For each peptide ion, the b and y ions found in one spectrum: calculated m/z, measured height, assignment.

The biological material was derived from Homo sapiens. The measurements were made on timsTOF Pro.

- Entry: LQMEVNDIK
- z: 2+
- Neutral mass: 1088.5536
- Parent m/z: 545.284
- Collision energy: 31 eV
          mz       I(rel)        label
     242.150          100           b2
     260.197           51           y2
     373.190           76           b3
     375.224           53           y3
     489.267           72           y4
     502.233           64           b4
     588.335           36           y5
     717.378           56           y6
     830.371            6           b7
     848.418          100           y7
     976.477           62           y8
//

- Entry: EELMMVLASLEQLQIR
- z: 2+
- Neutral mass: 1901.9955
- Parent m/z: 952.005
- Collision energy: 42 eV
          mz       I(rel)        label
     259.092           74           b2
     372.177           46           b3
     416.262           55           y3
     503.217           47           b4
     634.258           60           b5
     657.404           46           y5
     733.326           60           b6
     786.447           37           y6
     846.410           47           b7
     899.531           55           y7
     917.447           18           b8
     986.563           49           y8
    1004.479           62           b9
    1057.600           56           y9
    1170.684          100          y10
    1269.753           46          y11
    1400.793           25          y12
//

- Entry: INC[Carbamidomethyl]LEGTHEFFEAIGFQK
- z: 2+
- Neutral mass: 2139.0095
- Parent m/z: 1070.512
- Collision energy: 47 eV
          mz       I(rel)        label
     388.165          100           b3
     422.240           58           y3
     479.261           60           y4
     630.292           46           b5
     663.382           51           y6
     788.361           50           b7
     939.493           81           y8
    1054.462           67           b9
    1215.604           21          y10
//

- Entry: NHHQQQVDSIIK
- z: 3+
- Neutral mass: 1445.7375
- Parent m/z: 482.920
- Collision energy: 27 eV
          mz       I(rel)        label
     373.281           54           y3
     387.176           66         b6++
     389.168           89           b3
     436.710          100         b7++
     460.313           92           y4
     494.223           77         b8++
     517.227           73           b4
     575.340           65           y5
     645.285           80           b5
     674.408           65           y6
     773.344           55           b6
     802.467           34           y7
     872.412           44           b7
    1074.471           35           b9
//